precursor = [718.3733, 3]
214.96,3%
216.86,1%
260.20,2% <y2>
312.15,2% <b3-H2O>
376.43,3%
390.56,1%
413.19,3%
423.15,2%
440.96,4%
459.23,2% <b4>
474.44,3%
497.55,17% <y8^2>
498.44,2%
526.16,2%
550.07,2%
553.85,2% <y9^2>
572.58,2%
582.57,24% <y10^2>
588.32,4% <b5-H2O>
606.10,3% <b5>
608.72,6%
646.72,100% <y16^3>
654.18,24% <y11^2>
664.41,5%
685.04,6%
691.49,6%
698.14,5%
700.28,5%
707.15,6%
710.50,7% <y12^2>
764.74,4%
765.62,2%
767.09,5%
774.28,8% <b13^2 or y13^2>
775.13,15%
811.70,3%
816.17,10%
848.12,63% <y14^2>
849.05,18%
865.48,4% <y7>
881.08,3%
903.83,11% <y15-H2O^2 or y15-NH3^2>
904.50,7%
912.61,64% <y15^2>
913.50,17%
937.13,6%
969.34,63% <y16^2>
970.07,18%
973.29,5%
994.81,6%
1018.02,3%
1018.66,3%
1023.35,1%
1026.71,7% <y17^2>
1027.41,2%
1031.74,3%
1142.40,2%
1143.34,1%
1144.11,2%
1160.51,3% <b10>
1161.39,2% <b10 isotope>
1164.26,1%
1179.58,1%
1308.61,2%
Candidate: TDLEM[Oxidation]QIE[Methyl]GLKEELAYLK (0.85); else none of these (0.15)
PTMs: oxidation on M5 and methylation on E8
Chemical formula: C95H157N21O33S
Intensity explained: 66%
Cleavages seen: 12 of 17
Order not fixed by the main ion series: E12-Y16, L17-K18

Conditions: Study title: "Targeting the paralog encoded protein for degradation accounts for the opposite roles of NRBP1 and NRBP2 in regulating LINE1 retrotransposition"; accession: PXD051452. In terms of species, the sample is from Homo sapiens. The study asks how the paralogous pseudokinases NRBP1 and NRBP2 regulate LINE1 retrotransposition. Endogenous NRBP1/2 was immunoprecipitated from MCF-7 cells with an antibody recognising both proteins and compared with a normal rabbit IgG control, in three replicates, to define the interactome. Conditions of this sample: strain: MCF-7; material: cells; extract: immunoprecipitate, in-gel trypsin digest. The protein sample was treated with trypsin for digestion. Low-resolution MS/MS; allow 0.5 m/z on fragment masses.